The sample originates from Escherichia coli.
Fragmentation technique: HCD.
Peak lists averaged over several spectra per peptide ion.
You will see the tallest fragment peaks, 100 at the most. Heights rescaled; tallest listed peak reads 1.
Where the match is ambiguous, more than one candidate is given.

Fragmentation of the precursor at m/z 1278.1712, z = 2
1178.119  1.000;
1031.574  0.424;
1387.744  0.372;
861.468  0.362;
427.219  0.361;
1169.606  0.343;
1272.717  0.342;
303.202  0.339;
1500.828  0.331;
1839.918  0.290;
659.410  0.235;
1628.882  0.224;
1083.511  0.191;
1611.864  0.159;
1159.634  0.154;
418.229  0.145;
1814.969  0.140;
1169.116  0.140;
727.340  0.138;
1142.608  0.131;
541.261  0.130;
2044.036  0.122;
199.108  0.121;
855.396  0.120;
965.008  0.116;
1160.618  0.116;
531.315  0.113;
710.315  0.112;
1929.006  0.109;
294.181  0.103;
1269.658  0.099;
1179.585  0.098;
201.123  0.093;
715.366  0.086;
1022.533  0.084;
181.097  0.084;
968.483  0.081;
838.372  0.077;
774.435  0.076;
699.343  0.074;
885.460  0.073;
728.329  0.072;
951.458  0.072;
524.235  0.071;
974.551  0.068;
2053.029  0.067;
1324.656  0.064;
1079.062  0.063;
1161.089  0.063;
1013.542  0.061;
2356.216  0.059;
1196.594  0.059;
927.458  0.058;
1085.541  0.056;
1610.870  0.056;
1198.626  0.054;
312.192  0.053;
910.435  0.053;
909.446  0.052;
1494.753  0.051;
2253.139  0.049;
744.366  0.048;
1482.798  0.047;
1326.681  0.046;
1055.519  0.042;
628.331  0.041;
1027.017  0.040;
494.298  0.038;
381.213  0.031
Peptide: TVPTLDNWQLDLQGISDKLDGVK, probability 99%
Modified residues: none
Formula: C113H183N29O38
Calculated mass: 2554.3279 Da
Intensity explained: 75%
Bonds covered: 18 of 22
Taxon: Escherichia coli
Residues the ladder does not order: T1-V2, P3-T4, G21-K23
What each peak is: y21^2 at 1178.119, y10 at 1031.574, y13 at 1387.744, y8 at 861.468, internal PTLD at 427.219, y21-17^2 at 1169.606, y12 at 1272.717, y3 at 303.202, y14 at 1500.828, y6 at 659.410, y15 at 1628.882, y15-17 at 1611.864, y11 at 1159.634, y4 at 418.229, y16 at 1814.969, y21-18^2 at 1169.116, internal PTLDNW at 727.340, y11-17 at 1142.608, internal PTLDN at 541.261, y18 at 2044.036, internal PT at 199.108, y17^2 at 965.008, y5 at 531.315, y17 at 1929.006, internal PTL-18 at 294.181, precursor-17^2 at 1269.658, b2 at 201.123, internal PT-18 at 181.097, y7 at 774.435, y9 at 974.551, y19^2 at 1079.062, b8 at 927.458, y15-18 at 1610.870, internal PTL at 312.192, b8-17 at 910.435, b8-18 at 909.446, b20 at 2253.139, b9 at 1055.519, b5-18 at 494.298, b4-18 at 381.213